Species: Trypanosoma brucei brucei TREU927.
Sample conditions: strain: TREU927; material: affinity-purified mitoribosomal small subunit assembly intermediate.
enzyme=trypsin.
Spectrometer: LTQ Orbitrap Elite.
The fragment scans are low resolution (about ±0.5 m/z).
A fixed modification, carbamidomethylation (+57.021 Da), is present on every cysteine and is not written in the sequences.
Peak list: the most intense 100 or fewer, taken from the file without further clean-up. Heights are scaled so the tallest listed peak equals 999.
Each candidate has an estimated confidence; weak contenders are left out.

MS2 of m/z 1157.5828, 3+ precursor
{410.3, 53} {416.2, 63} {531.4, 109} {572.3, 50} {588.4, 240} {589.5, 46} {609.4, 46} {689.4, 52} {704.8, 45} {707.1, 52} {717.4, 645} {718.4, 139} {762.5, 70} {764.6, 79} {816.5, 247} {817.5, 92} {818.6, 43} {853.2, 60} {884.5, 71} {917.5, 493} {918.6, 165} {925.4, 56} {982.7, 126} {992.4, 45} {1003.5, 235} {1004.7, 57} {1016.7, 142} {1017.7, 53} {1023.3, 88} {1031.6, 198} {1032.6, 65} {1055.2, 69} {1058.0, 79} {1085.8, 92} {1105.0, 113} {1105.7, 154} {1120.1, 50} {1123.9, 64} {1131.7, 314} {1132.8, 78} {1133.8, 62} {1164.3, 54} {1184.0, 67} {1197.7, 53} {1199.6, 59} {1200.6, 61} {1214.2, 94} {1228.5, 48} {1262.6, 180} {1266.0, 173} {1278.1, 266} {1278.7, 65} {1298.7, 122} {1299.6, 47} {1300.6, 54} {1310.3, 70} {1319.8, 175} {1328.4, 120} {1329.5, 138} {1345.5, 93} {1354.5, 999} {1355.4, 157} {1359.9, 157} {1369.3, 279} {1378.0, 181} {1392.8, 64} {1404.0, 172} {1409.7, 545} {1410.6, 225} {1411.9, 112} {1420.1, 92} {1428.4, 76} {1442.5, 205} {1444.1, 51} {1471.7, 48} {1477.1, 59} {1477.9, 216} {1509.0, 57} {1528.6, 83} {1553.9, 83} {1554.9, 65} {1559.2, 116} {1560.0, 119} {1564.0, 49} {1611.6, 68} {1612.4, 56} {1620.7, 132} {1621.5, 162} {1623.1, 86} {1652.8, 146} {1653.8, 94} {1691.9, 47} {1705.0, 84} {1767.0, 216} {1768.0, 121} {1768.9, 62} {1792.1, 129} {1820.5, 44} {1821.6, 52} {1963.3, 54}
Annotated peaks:
* 416.2 = y4
* 531.4 = y5 +D
* 588.4 = y6 +G
* 717.4 = y7 +E
* 816.5 = y8 +V
* 917.5 = y9 +T
* 1016.7 = y10 +V
* 1131.7 = y11 +D
* 1262.6 = y12 +M
* 1409.7 = y13 +F
* 1705.0 = y16 +PVV
* 853.2 = y16^2+
* 1354.5 = y24^2+
* 1404.0 = y25^2+ +V
* 1559.2 = y27^2+ +YF
* 1623.1 = y28^2+ +Q
* 764.6 = b6
* 1553.9 = b12
* 1652.8 = b13 +V
* 1767.0 = b14 +N
* 1031.6 = b17^2+ +PVV
* 1105.0 = b18^2+ +F
* 1278.1 = b21^2+ +MDV
* 1328.4 = b22^2+ +T
* 1378.0 = b23^2+ +V
* 1442.5 = b24^2+ +E
* 1528.6 = b26^2+ +GD
* 1564.0 = b27^2+ +A
* 1620.7 = b28^2+ +L
* 1392.8 = y13-17
* 589.5 = y6 M+1
* 718.4 = y7 M+1
* 817.5 = y8 M+1
* 918.6 = y9 M+1
* 1017.7 = y10 M+1
* 1132.8 = y11 M+1
* 1410.6 = y13 M+1
* 1653.8 = b13 M+1
* 1768.0 = b14 M+1
Assignment: ILQYFVPYERDEVNPVVFMDVTVEGDALGR
Estimated probability: 99%
Chemical formula: C158H240N38O48S
Monoisotopic mass: 3469.7228 Da
Intensity explained: 59%
Bond coverage: 19 of 29
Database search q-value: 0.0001
Protein's organism: Trypanosoma brucei